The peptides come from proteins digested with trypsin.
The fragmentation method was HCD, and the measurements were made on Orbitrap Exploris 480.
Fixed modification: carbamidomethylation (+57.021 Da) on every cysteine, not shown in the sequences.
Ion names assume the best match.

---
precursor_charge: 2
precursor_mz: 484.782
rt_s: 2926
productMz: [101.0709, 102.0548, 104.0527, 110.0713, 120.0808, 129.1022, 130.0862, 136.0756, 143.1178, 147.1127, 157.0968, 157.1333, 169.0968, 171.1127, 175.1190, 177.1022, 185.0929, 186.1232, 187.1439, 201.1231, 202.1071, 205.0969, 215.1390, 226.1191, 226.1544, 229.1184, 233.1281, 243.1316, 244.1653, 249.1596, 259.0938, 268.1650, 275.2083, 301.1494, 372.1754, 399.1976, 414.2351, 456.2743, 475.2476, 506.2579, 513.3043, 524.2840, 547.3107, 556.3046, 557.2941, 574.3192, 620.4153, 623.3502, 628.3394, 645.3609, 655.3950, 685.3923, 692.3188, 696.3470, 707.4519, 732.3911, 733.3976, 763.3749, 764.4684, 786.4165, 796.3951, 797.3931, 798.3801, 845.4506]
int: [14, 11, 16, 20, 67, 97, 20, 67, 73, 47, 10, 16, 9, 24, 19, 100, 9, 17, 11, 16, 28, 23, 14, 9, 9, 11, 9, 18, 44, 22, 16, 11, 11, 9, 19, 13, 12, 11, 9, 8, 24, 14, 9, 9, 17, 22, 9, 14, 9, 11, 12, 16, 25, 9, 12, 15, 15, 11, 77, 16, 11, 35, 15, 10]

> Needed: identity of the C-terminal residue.
K, lysine.

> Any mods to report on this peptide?
None.

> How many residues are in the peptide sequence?
Residues: 9.

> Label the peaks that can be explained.
147.1127	y1 +K
275.2083	y2 +K
620.4153	y5 +FVV
707.4519	y6 +S
764.4684	y7 +G
456.2743	y8^2+ +F
205.0969	b2 +GF
129.1022	y1-H2O
130.0862	y1-NH3
177.1022	a2
120.0808	imm(F)

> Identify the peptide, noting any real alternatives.
GFGSFVVKK (0.99)
Apparently also in the isolation window: SPYVVSYR, 2+, precursor 485.75. Ions: y1 175.1190, b2 185.0929, y4 524.2840, y5 623.3502, y6 786.4165, b7 796.3951